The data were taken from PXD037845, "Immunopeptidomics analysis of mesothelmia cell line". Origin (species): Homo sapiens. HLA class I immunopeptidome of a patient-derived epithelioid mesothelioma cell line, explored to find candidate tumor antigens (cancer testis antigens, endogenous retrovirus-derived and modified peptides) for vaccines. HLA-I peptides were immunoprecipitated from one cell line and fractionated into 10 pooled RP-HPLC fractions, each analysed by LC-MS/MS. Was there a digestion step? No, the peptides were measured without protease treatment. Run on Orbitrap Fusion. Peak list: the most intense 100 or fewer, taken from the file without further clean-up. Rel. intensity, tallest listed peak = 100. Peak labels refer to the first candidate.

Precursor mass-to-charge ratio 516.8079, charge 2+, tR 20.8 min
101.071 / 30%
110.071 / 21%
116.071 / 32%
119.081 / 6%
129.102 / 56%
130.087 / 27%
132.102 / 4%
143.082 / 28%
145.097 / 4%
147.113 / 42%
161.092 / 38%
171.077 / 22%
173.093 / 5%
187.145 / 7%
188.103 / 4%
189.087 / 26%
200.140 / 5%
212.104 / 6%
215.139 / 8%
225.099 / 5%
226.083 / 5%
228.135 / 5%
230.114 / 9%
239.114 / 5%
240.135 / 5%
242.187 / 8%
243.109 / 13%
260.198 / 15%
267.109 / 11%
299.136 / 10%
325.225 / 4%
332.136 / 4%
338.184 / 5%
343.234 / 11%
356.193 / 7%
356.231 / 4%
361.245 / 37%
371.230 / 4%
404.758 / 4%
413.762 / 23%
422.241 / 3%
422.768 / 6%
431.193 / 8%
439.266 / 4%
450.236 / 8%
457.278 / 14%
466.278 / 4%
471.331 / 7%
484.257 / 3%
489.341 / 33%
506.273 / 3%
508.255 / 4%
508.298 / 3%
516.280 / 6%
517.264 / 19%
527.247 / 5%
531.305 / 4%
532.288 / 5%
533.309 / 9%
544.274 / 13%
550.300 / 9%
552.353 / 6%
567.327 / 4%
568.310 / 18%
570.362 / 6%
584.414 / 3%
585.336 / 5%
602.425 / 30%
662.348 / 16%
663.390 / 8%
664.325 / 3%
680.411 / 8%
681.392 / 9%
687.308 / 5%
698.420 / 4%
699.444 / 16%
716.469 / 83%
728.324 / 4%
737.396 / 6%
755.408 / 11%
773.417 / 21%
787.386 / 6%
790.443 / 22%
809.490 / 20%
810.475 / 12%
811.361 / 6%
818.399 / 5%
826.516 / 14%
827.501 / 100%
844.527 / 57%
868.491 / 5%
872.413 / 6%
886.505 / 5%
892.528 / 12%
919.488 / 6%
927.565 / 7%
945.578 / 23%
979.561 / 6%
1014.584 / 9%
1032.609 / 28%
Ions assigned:
101.071	imm(Q)
129.102	y1-H2O
130.087	y1-NH3
147.113	y1
161.092	a2
171.077	b2-H2O
187.145	internal TL-CO
189.087	b2
200.140	internal NL-CO
212.104	internal TQ-H2O
215.139	internal TL
228.135	internal NL
230.114	internal TQ
242.187	y2-H2O
243.109	internal QN
260.198	y2
299.136	b3-H2O
343.234	y3-H2O
356.193	internal QNL
356.231	internal NLK
361.245	y3
413.762	y7-H2O++
422.768	y7++
431.193	b4
457.278	internal NLKT
471.331	y4-H2O
489.341	y4
508.298	prec-NH3++
516.280	a5
527.247	b5-NH3
544.274	b5
584.414	y5-H2O
602.425	y5
699.444	y6-NH3
716.469	y6
755.408	b7-H2O
773.417	b7
826.516	y7-H2O
827.501	y7-NH3
844.527	y7
868.491	b8-H2O
886.505	b8
927.565	y8-H2O
945.578	y8
1032.609	prec
Best match: STQNLKTLK [0.99]
Chemical formula: C44H81N13O15; Intensity explained: 67%; Cleavages seen: 8 of 8; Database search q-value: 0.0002; Protein's organism: Homo sapiens; Precursor neutral mass: 1031.601 Da; Residues whose order the peaks leave open: none